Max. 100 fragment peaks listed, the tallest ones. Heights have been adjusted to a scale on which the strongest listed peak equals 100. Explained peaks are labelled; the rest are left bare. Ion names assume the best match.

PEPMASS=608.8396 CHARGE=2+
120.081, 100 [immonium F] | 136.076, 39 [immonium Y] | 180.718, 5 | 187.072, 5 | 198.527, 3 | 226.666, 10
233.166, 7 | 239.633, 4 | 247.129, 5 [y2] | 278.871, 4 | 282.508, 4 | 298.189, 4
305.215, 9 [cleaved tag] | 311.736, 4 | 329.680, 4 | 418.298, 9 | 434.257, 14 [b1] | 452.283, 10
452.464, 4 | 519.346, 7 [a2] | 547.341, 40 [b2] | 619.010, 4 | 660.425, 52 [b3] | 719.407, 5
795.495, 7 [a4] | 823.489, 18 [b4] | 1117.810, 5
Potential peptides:
- [+304.2071]-ELLYFLD	0.90
Mods: a TMTpro tag on the N-terminus
Precursor error: -5.4 ppm

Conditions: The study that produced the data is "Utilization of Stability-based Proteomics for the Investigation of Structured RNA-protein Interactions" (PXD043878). Species: Homo sapiens. The sample: strain: LNCaP; material: nuclear lysate. The protease here was trypsin. MS instrument: Orbitrap Exploris 480 | fragmentation: HCD.